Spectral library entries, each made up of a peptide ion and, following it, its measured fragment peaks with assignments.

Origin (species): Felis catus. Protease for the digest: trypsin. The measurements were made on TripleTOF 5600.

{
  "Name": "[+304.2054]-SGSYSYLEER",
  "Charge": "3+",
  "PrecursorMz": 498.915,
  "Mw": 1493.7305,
  "moz": [136.08,175.12,518.28,536.29,796.40,546.28,223.11,304.16,709.36,536.31,201.18,796.36,153.11,162.09,315.18,433.19,451.31,219.19,449.27,546.31,508.29,251.10,221.13,287.14,431.25,449.26,249.16,433.21,158.08,392.24,243.13,203.18,145.10,374.22,671.38,223.12,508.31,709.33,768.38,157.10,159.10,205.19,161.11,434.27,160.08,305.21,536.27,786.41,143.11,188.07,416.18,506.28,233.09,415.20,681.36,699.34,491.30,549.30,221.20,277.16,398.18,328.21,758.41,139.08],
  "rel_int": [100,30,29,25,24,23,20,19,19,17,14,14,12,11,11,11,11,11,10,10,10,10,9,9,9,9,8,8,8,8,8,8,8,8,8,7,7,7,7,6,6,6,6,6,5,5,5,5,5,5,5,5,5,5,5,5,5,5,4,4,4,4,4,4],
  "assignment": ["immonium Y","y1","b3-H2O","b3","y6","y4","SY-CO internal","y2","y5","","","","","","","y3","","","b2","","","SY internal","","y2-NH3","b2-H2O","","","","","b1","LE internal","","","","","","a3","","b5-H2O","","","","","","","whole tag","","","","","y3-NH3","","SY-H2O internal","y3-H2O","b4-H2O","","","","","","","","",""]
}
Estimated probability: 99%